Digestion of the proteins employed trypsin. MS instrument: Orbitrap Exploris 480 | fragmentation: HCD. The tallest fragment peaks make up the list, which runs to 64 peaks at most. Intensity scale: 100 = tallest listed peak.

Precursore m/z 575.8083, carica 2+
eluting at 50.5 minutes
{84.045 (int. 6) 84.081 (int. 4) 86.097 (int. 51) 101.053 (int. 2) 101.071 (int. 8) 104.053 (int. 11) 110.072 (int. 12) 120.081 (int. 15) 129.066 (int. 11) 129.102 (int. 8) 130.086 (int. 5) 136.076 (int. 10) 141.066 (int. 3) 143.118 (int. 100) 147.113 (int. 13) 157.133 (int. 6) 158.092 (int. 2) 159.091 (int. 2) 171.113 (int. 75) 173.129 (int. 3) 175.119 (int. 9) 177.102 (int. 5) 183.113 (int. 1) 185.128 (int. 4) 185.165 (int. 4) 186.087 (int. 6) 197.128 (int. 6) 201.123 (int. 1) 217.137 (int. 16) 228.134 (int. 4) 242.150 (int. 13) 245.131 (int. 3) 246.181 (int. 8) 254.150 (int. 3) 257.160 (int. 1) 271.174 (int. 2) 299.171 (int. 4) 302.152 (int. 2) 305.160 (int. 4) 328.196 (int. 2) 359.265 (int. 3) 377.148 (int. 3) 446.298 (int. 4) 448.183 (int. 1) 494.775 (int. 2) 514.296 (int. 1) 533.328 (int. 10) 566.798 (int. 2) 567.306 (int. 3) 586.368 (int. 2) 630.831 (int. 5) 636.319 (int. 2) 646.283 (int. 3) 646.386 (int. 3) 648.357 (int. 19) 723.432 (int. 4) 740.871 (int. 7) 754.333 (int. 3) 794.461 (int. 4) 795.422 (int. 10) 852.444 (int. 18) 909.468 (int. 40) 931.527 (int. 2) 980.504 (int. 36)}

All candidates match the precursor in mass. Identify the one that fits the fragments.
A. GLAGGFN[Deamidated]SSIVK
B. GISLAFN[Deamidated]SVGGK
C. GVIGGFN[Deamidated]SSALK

Result: A, GLAGGFN[Deamidated]SSIVK.

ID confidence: 0.99
Interpreted peaks: 84.081 = K-NH3 immonium | 86.097 = L/I immonium | 101.071 = internal-AG-CO | 120.081 = F immonium | 129.066 = internal-AG | 129.102 = y1-H2O | 130.086 = y1-NH3 | 143.118 = a2 | 147.113 = y1 | 157.133 = internal-LA-CO | 171.113 = b2 | 173.129 = internal-SI-CO | 183.113 = internal-SI-H2O | 185.128 = internal-LA | 186.087 = internal-AGG | 201.123 = internal-SI | 242.150 = b3 | 246.181 = y2 | 271.174 = a4 | 299.171 = b4 | 359.265 = y3 | 377.148 = internal-GGFN[Deamidated] | 446.298 = y4 | 533.328 = y5 | 566.798 = precursor-H2O(2+) | 648.357 = y6 | 795.422 = y7 | 852.444 = y8 | 909.468 = y9 | 980.504 = y10